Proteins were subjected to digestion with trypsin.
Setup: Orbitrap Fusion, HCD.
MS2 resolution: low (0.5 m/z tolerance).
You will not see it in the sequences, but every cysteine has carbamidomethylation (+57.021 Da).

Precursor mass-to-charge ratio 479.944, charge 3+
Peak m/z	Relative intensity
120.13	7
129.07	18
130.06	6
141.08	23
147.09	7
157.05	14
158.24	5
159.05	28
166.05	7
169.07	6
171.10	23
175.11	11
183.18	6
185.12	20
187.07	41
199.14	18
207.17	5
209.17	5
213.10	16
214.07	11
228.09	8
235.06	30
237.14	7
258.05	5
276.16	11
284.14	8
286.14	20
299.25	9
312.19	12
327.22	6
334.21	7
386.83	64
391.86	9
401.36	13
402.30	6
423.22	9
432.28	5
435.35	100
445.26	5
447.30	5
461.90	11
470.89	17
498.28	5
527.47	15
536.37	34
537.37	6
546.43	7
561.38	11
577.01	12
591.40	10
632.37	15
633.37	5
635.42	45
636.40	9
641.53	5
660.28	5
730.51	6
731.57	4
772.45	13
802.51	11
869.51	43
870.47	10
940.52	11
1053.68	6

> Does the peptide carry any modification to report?
Nope.

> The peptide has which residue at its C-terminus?
Arginine, symbol R.

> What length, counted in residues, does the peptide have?
13 residues long.

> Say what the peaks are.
{"175.11": "y1", "276.16": "y2", "423.22": "y3", "536.37": "y4", "635.42": "y5", "772.45": "y6", "386.83": "y6++", "869.51": "y7", "435.35": "y7++", "940.52": "y8", "470.89": "y8++", "1053.68": "y9", "527.47": "y9++", "577.01": "y10++", "187.07": "b2", "286.14": "b3", "498.28": "b5", "632.37": "b12++", "157.05": "y1-H2O", "461.90": "y8-H2O++", "169.07": "b2-H2O", "159.05": "a2", "120.13": "F immonium", "537.37": "y4 isotope", "636.40": "y5 isotope", "870.47": "y7 isotope"}

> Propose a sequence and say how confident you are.
GEVVLAPHVIFTR (99%)

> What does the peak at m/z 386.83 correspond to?
The peak at m/z 386.83 is y6++: the last 6 residues (HVIFTR), charge 2+.

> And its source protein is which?
WYL domain-containing protein (N4G62_00850, A0ABU5LKW9, Sphingomonas sanguinis), residues 36 to 48; number of other genes with the same peptide: 1.

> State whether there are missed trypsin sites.
Zero.

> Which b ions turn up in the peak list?
b2, b3, b5 and b12.